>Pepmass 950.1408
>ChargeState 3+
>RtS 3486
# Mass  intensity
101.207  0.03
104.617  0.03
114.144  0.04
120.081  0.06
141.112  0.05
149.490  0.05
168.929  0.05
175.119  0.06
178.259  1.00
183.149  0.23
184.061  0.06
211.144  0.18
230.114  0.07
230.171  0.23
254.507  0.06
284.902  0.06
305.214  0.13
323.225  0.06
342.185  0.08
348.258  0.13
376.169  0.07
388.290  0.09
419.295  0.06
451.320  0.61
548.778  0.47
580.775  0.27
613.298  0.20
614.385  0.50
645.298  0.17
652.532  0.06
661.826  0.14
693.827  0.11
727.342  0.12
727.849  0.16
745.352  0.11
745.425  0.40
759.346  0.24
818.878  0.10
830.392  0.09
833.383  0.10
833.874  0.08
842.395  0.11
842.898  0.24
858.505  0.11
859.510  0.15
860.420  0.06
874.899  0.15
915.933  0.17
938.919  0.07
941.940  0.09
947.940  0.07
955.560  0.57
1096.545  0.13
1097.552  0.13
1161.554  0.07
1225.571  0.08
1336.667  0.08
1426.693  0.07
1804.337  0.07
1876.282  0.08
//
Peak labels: y1 +K(+304.21) 451.320, y2 +Y 614.385, y3 +M 745.425, y4 +L 858.505, y5 +P 955.560, b7 2+ 580.775, b8 2+ +E 645.298, b9 2+ +P 693.827, b10 2+ +M 759.346, b7-CH4SO 1096.545, b12-NH3 2+ 874.899, b13-NH3 2+ 938.919, int(PLM) 342.185, int(PMF) 376.169, F immonium 120.081, whole tag 305.214, b7-CH4SO isotope 1097.552
Peptide: (+304.21)-RGHNEM(+15.99)DEPMFTQPLMYK(+304.21), secure
Formula: C112[13C]14H196N28[15N]4O36S3; Theoretical neutral mass: 2847.4003 Da; Precursor error: +0.1 ppm; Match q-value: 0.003; Source protein: 2-oxoglutarate dehydrogenase-like, mitochondrial (Ogdhl, E9Q7L0); Protein's organism: Mus musculus; Neutral mass: 2847.401 Da; Order taken from the database: R1-D7, F11-Q13

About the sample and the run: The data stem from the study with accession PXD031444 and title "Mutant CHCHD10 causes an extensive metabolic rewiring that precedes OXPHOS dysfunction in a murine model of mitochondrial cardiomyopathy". Material from Mus musculus was analysed. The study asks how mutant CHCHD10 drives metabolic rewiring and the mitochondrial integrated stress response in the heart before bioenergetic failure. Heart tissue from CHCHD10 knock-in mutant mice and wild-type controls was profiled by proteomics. Sample details: material: heart. Digestion was done with trypsin. Fragmentation by HCD; spectra measured on Orbitrap Fusion Lumos.